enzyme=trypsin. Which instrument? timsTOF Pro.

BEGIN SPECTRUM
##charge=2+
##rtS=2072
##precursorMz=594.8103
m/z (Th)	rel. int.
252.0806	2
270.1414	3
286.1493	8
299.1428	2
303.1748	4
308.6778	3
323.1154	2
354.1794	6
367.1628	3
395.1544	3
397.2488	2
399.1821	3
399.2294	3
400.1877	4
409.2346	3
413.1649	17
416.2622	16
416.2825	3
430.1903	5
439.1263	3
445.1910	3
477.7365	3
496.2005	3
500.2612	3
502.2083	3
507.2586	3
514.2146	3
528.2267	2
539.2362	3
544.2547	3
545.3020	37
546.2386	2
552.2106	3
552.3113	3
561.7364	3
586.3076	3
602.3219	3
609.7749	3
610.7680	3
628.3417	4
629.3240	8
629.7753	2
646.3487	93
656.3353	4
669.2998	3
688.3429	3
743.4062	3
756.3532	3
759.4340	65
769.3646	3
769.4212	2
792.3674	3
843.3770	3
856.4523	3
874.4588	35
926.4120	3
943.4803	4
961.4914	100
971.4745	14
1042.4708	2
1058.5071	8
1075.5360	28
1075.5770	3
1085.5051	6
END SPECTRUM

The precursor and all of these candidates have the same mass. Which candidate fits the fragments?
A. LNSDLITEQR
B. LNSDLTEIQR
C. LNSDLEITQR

Answer: B
Matching the b and y ions to the spectrum gives 7 for A, 9 for B and 7 for C.

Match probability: 0.99
Explained peaks: {"y8": 961.49, "y5": 646.35, "y6": 759.43, "y4": 545.30, "y7": 874.46, "y9": 1075.54, "b4-NH3": 413.16, "y3": 416.26, "y2-NH3": 286.15, "y5-NH3": 629.32, "y9-NH3": 1058.51, "b4": 430.19, "y2": 303.17, "y5-H2O": 628.34, "y8-H2O": 943.48, "y3-NH3": 399.23, "y7-H2O": 856.45}